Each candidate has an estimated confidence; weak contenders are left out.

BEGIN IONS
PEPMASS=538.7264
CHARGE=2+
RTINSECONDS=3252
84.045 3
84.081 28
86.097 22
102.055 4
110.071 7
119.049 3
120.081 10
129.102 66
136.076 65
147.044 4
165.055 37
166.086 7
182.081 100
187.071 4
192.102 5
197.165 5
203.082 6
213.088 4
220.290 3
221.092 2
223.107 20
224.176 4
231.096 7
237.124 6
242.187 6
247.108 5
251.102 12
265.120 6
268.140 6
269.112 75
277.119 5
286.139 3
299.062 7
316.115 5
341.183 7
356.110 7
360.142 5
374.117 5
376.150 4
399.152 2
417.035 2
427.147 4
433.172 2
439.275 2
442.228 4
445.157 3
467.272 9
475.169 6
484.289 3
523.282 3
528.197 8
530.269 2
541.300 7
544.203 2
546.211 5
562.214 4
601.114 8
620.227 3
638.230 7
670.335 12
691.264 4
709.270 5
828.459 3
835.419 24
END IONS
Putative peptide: YTEEDAVSY
Confidence in the match: confident, 99%
Mods: none; Chemical formula: C47H65N9O20; Error: +3.4 ppm; Share of listed intensity explained: 49%; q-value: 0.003; Source protein: cAMP-dependent protein kinase type I-beta regulatory subunit (PRKAR1B, P31321); Position in protein: 105-113; Order not shown by the fragments: Y1-T2, E3-D5
Marked peaks:
| m/z | ion |
|---|---|
| 84.045 | Imm-E-H2O |
| 102.055 | Imm-E |
| 136.076 | Imm-Y |
| 182.081 | y1 |
| 187.071 | internal DA |
| 213.088 | internal TE-H2O |
| 231.096 | internal TE |
| 237.124 | a2 |
| 247.108 | b2-H2O |
| 251.102 | y2-H2O |
| 265.120 | b2 |
| 269.112 | y2 |
| 286.139 | internal DAV |
| 316.115 | internal EDA |
| 356.110 | internal EED-H2O |
| 360.142 | internal TEE |
| 374.117 | internal EED |
| 376.150 | b3-H2O |
| 445.157 | internal EEDA |
| 475.169 | internal TEED |
| 620.227 | b5-H2O |
| 638.230 | b5 |
| 691.264 | b6-H2O |
| 709.270 | b6 |

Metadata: Derived from Homo sapiens. The study maps the MHC class I immunopeptidome of human melanoma to identify tumor antigens for immunotherapy. HLA class I-bound peptides were immunopurified and sequenced by LC-MS/MS, and the peptides were identified against sample-specific databases built from RNA-sequencing. The deposited runs come from several melanoma samples (cell lines or tumor tissues), each injected once or twice, with no treatment groups. Recorded for this sample: extract: MHC class I immunoprecipitated peptides. The peptides went into the measurement without being digested by a protease. The mass spectrometer used for acquisition was orbitrap.